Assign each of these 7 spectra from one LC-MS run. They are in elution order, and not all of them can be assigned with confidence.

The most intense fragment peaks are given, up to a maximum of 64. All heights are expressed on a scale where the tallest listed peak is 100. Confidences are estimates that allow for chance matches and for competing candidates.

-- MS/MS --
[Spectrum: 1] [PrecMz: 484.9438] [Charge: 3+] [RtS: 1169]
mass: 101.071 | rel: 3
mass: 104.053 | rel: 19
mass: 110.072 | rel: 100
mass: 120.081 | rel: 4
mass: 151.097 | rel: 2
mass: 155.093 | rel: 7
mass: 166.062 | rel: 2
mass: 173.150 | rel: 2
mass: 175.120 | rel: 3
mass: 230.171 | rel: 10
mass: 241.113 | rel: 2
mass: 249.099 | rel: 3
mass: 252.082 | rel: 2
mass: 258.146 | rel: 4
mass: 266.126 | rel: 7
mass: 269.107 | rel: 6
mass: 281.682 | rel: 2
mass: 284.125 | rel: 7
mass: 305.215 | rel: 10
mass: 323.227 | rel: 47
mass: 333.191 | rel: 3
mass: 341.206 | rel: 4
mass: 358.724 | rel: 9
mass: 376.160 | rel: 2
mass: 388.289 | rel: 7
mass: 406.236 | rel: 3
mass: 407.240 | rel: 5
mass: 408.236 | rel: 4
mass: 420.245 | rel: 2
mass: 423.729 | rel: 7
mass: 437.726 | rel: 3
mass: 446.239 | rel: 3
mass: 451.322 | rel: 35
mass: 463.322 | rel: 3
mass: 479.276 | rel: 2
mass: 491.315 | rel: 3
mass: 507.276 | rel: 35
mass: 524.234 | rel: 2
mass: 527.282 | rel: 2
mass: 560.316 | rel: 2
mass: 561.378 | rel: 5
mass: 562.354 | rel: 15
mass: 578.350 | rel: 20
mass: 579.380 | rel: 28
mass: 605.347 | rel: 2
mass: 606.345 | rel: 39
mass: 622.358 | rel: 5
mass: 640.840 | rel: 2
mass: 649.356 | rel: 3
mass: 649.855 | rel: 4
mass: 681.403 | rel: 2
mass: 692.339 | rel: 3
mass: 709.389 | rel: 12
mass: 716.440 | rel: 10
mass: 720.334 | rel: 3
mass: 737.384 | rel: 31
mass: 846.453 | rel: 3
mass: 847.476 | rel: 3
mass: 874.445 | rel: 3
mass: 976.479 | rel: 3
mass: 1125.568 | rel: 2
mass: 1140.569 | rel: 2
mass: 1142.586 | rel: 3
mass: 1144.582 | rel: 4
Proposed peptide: [TMTpro]-DSVMHQK[TMTpro]
Certainty: 0.99
Other candidates: none close
Mods: a TMTpro tag on the N-terminus and a TMTpro tag on K7
Formula: C50[13C]14H107N13[15N]4O18S
Explained intensity: 68%
Bonds covered: 6 of 6
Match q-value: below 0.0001
Species: Mus musculus
Explained peaks: y(1) at 451.322, y(2) at 579.380, y(3) at 716.440, y(3)++ at 358.724, y(4) at 847.476, b(1) at 420.245, b(2) at 507.276, b(3) at 606.345, b(4) at 737.384, b(5) at 874.445, b(5)++ at 437.726, y(2)-NH3 at 562.354, y(2)-NH3++ at 281.682, a(3) at 578.350, a(4) at 709.389, a(5) at 846.453, int. MH-CO at 241.113, int. HQ at 266.126, int. MH at 269.107, imm(Q) at 101.071, imm(M) at 104.053, imm(H) at 110.072, tag ion at 305.215

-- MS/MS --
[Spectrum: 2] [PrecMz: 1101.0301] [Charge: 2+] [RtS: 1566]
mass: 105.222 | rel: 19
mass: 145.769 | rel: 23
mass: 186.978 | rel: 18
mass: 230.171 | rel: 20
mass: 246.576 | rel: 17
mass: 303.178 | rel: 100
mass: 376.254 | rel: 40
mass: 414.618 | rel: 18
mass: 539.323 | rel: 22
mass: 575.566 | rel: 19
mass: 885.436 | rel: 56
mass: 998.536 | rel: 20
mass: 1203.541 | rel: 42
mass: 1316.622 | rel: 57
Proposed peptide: [TMTpro]-AYSGSDLPSGTGSGGGGADGAR
Certainty: 0.60
Other candidates: none close
Explained peaks: y(3) at 303.178, y(15) at 1203.541, y(16) at 1316.622, b(1) at 376.254, b(2) at 539.323, b(6) at 885.436, b(7) at 998.536

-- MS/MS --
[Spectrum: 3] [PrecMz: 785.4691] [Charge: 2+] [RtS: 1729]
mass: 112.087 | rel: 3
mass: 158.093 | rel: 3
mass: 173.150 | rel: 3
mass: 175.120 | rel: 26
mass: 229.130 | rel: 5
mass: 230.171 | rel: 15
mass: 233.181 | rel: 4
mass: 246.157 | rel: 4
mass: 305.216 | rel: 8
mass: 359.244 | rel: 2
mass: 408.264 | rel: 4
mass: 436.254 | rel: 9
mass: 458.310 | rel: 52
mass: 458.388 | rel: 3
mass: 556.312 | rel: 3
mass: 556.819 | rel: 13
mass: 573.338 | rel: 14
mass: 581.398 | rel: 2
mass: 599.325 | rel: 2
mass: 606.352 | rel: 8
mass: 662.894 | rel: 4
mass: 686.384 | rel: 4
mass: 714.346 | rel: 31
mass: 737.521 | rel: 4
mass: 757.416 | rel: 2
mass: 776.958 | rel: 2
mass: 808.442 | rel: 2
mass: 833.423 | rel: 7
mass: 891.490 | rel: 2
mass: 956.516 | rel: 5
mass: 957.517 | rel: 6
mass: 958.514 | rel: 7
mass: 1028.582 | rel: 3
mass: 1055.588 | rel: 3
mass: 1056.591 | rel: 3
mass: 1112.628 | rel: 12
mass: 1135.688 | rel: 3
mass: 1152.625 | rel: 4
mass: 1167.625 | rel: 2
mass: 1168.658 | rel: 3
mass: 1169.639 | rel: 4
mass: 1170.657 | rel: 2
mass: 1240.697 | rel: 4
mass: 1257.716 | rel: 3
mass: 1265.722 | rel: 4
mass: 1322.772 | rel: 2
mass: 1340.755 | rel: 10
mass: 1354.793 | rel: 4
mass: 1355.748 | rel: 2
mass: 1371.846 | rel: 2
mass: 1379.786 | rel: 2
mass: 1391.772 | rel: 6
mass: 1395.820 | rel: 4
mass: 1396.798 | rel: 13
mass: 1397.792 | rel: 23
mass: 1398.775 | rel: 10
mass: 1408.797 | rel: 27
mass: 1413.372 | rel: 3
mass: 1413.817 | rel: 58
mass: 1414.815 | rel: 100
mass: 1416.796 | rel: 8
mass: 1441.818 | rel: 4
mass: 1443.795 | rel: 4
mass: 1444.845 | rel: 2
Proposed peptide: [TMTpro]-K[TMTpro]MEDVIAR
Certainty: 0.99
Other candidates: none close
Mods: a TMTpro tag on the N-terminus and a TMTpro tag on K1
Formula: C56[13C]14H122N14[15N]4O19S
Explained intensity: 29%
Bonds covered: 6 of 7
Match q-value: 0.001
Species: Mus musculus
Explained peaks: y(1) at 175.120, y(2) at 246.157, y(3) at 359.244, y(4) at 458.310, y(5) at 573.338, y(7) at 833.423, b(1) at 737.521, b(4) at 1112.628, b(4)++ at 556.819, b(5)++ at 606.352, b(6)++ at 662.894, b(7) at 1395.820, y(1)-NH3 at 158.093, y(2)-NH3 at 229.130, y(5)-NH3 at 556.312, parent-NH3++ at 776.958, imm(R-NH3) at 112.087, tag ion at 305.216

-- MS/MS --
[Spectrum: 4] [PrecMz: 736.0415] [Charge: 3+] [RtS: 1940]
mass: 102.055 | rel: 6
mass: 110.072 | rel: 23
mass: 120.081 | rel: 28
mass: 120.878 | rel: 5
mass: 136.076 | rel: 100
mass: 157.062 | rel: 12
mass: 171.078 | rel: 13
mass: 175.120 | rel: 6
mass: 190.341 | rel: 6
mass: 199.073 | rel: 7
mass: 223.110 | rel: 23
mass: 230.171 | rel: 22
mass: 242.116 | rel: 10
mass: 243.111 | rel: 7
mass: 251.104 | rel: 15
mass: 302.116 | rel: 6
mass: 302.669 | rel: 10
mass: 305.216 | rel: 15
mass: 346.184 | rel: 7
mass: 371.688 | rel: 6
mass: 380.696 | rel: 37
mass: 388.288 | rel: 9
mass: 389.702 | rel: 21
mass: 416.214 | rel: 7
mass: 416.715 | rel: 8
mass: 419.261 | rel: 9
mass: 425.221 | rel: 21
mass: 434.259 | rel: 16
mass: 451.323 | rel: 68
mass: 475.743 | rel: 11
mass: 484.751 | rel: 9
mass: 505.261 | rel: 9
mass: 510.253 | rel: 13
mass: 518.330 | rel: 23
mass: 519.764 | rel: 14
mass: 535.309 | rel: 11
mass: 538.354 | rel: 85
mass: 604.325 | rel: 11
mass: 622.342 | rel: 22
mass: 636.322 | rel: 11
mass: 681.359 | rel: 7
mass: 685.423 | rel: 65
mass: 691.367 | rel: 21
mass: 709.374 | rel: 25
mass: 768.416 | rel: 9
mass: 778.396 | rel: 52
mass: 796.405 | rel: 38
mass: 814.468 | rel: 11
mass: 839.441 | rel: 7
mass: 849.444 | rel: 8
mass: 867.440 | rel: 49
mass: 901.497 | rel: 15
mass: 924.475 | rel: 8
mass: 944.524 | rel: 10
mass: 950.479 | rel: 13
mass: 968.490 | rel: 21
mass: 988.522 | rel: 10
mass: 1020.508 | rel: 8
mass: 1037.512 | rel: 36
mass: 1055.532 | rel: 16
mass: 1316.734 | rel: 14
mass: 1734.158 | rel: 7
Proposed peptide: [TMTpro]-ETSSSATSYSSEFSK[TMTpro]
Certainty: 0.99
Other candidates: none close
Mods: a TMTpro tag on the N-terminus and a TMTpro tag on K15
Formula: C82[13C]14H150N18[15N]4O36
Explained intensity: 66%
Bonds covered: 14 of 14
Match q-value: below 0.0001
Explained peaks: y(1) at 451.323, y(2) at 538.354, y(3) at 685.423, y(4) at 814.468, y(5) at 901.497, y(6) at 988.522, b(1) at 434.259, b(2) at 535.309, b(3) at 622.342, b(4) at 709.374, b(5) at 796.405, b(6) at 867.440, b(7) at 968.490, b(8) at 1055.532, b(3)-H2O at 604.325, b(4)-H2O at 691.367, b(5)-H2O at 778.396, b(6)-H2O at 849.444, b(7)-H2O at 950.479, b(8)-H2O at 1037.512, a(6) at 839.441, int. SY-CO at 223.110, int. SY at 251.104, imm(E) at 102.055, imm(F) at 120.081, imm(Y) at 136.076, tag ion at 305.216

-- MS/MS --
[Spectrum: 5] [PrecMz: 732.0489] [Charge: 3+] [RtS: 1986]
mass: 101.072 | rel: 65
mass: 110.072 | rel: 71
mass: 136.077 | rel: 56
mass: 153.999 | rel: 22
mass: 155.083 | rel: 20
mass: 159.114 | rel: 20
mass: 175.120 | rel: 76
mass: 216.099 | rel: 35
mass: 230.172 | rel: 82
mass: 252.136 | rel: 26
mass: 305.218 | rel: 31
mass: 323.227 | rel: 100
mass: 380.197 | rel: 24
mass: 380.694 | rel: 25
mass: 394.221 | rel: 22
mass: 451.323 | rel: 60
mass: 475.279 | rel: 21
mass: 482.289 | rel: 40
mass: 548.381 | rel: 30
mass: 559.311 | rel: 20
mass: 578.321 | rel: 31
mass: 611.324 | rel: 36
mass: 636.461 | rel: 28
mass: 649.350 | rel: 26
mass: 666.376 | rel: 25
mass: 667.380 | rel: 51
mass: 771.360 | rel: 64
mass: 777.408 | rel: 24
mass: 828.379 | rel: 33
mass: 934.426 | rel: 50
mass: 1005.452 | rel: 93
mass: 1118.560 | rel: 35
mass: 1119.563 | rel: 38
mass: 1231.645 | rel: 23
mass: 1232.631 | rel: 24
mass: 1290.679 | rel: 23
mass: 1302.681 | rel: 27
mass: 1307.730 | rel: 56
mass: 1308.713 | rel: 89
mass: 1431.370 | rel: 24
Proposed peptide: [TMTpro]-VSQAASDLLAYC[Carbamidomethyl]EAHVR
Certainty: 0.99
Other candidates: none close
Mods: a TMTpro tag on the N-terminus and carbamidomethylation on C12
Formula: C88[13C]7H153N25[15N]2O30S
Explained intensity: 42%
Bonds covered: 8 of 16
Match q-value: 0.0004
Species: Mus musculus
Explained peaks: y(1) at 175.120, y(4) at 482.289, y(5) at 611.324, y(6) at 771.360, y(7) at 934.426, y(8) at 1005.452, y(9) at 1118.560, y(10) at 1231.645, y(3)-NH3 at 394.221, imm(Q) at 101.072, imm(H) at 110.072, imm(Y) at 136.077, tag ion at 305.218, y(9) M+1 at 1119.563

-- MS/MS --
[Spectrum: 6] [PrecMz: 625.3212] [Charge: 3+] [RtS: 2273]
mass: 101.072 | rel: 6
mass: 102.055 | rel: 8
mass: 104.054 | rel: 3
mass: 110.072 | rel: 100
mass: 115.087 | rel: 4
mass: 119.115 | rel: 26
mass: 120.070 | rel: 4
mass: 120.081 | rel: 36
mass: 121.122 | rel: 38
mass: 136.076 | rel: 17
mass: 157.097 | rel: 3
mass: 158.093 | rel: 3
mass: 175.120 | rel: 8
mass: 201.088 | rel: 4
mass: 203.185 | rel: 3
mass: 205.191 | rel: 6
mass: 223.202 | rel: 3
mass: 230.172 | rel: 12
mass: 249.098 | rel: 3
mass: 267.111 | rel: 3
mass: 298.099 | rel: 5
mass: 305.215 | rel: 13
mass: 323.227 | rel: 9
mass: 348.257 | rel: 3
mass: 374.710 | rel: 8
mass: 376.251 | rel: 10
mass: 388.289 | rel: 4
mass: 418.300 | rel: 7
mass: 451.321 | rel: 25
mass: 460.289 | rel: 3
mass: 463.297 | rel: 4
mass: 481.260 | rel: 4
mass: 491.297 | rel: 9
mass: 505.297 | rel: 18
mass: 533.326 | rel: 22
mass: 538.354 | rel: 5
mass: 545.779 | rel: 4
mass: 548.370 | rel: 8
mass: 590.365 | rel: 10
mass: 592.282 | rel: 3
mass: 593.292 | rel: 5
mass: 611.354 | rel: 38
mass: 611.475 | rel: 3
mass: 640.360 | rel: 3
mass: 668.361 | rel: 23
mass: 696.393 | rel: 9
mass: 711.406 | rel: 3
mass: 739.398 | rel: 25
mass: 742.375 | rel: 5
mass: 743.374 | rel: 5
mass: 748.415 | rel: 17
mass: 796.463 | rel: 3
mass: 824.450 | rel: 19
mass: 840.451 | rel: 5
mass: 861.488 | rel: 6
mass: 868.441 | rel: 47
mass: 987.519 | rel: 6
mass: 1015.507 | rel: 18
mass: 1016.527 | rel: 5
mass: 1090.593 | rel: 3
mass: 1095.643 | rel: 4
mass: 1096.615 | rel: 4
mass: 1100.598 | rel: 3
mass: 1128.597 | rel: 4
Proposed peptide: [TMTpro]-WVPQMADHAEVMR
Certainty: 0.90
Other candidates: none close
Mods: a TMTpro tag on the N-terminus
Formula: C76[13C]7H129N21[15N]2O22S2
Explained intensity: 23%
Bonds covered: 4 of 12
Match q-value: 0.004
Species: Mus musculus
Explained peaks: y(1) at 175.120, y(6) at 742.375, b(1) at 491.297, b(2) at 590.365, y(1)-NH3 at 158.093, a(1) at 463.297, imm(Q) at 101.072, imm(E) at 102.055, imm(M) at 104.054, imm(H) at 110.072, tag ion at 305.215
Likely interfering peptide: [TMTpro]-AEYAEFLHC[Carbamidomethyl]K[TMTpro], 3+, precursor 626.00. Ions: y(1) at 451.321, b(2) at 505.297, y(2) at 611.354, b(3) at 668.361, b(4) at 739.398, y(4) at 861.488, b(5) at 868.441, b(6) at 1015.507, b(7) at 1128.597

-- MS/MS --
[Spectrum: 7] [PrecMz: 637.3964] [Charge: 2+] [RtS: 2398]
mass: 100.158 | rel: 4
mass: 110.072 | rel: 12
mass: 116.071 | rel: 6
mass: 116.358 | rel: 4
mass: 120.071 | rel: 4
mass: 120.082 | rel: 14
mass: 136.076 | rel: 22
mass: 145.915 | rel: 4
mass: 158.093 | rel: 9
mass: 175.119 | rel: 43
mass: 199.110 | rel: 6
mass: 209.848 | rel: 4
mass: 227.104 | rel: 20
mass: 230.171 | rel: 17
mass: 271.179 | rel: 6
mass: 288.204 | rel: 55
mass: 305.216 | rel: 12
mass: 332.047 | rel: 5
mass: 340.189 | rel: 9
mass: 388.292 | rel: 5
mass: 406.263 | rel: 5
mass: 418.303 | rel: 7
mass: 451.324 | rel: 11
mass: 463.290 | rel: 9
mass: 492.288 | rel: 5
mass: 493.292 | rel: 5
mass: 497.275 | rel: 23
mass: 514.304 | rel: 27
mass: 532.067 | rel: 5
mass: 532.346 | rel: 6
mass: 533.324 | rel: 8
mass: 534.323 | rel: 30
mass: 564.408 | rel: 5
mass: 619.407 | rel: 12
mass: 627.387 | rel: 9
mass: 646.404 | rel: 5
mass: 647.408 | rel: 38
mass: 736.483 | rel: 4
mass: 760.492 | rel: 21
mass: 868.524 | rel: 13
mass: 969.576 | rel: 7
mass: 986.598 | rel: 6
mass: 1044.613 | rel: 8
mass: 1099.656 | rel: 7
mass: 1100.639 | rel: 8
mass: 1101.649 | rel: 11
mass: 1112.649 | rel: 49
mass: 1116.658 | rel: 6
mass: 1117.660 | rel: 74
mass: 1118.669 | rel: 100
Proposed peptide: [TMTpro]-TGAIIPELR
Certainty: 0.99
Other candidates: none close
Mods: a TMTpro tag on the N-terminus
Formula: C51[13C]7H101N13[15N]2O16
Explained intensity: 40%
Bonds covered: 7 of 8
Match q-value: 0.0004
Explained peaks: y(1) at 175.119, y(2) at 288.204, y(4) at 514.304, y(5) at 627.387, y(8) at 868.524, b(1) at 406.263, b(2) at 463.290, b(3) at 534.323, b(4) at 647.408, b(5) at 760.492, b(7) at 986.598, y(1)-NH3 at 158.093, y(2)-NH3 at 271.179, y(4)-NH3 at 497.275, int. IPE at 340.189, tag ion at 305.216

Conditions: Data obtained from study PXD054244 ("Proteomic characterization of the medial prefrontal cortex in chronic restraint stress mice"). The material is from Mus musculus. The sample: material: medial prefrontal cortex. Proteins were digested with trypsin. Instrument = Orbitrap Fusion Lumos.